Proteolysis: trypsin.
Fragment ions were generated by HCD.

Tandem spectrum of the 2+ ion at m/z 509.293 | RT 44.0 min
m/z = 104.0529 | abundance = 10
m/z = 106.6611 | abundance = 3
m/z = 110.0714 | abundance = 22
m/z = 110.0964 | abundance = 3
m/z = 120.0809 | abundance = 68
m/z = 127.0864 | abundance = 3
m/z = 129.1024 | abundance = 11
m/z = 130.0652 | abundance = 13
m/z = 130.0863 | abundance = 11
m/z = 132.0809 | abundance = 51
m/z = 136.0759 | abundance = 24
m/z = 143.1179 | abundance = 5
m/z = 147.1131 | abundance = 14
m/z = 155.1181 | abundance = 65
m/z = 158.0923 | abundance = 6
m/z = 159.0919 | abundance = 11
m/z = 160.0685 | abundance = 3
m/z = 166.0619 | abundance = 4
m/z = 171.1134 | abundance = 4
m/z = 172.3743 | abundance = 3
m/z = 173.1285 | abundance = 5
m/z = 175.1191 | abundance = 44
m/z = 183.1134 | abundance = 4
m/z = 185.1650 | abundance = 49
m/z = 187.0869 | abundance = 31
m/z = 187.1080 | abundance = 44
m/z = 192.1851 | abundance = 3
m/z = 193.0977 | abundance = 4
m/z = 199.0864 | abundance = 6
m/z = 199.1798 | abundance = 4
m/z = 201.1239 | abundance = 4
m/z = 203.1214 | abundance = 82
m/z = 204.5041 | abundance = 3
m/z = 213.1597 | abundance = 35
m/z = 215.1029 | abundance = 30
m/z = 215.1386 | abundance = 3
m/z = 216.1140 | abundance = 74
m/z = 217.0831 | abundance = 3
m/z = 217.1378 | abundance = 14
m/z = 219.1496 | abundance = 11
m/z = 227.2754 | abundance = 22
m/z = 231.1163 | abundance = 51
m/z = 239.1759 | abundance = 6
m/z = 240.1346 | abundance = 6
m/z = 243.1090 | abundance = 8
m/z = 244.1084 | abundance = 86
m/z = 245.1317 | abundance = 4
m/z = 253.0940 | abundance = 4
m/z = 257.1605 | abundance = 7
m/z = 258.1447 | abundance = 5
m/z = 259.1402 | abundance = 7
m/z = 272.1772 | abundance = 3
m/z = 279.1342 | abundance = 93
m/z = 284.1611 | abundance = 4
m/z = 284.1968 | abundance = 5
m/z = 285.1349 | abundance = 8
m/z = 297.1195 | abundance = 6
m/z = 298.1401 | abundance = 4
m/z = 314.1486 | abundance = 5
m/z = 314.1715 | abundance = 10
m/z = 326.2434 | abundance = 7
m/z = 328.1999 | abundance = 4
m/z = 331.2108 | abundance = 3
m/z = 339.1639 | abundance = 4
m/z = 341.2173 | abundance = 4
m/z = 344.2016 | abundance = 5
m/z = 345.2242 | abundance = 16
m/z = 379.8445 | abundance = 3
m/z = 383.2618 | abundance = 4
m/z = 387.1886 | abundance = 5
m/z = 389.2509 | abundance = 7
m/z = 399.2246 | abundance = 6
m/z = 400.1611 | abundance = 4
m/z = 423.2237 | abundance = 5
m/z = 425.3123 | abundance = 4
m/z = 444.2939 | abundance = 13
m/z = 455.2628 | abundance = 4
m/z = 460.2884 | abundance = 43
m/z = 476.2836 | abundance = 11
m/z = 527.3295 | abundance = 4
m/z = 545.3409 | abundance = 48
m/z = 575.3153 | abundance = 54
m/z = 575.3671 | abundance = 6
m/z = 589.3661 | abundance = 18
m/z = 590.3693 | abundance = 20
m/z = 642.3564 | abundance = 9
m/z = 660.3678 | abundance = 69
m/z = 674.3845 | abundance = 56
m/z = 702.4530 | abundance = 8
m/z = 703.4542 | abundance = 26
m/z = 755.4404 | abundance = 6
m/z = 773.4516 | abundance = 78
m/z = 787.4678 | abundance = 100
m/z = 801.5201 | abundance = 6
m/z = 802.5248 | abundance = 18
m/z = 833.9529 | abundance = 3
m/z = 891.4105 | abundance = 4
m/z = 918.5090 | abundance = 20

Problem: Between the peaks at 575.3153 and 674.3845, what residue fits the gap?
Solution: A difference of 99.0692 is observed; it matches valine (V), residue mass 99.0684.

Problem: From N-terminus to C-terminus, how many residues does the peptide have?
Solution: It has 9 residues.

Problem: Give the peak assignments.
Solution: 175.1191 is y1+ | 389.2509 is y3+ | 460.2884 is y4+ | 575.3153 is y5+ | 674.3845 is y6+ | 787.4678 is y7+ | 918.5090 is y8+ | 231.1163 is b2+ | 344.2016 is b3+ | 158.0923 is y1-NH3+ | 259.1402 is y2-NH3+ | 203.1214 is a2+ | 399.2246 is int. LVDA | 104.0529 is immonium M

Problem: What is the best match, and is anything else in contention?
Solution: VMLVDALTR
Probability correct: 99%
Probable co-eluting peptide: DVVIISTLR, charge 2, m/z 508.31; its peaks: 215.1029 is b2+ | 314.1715 is b3+ | 476.2836 is y4+ | 589.3661 is y5+ | 702.4530 is y6+ | 801.5201 is y7+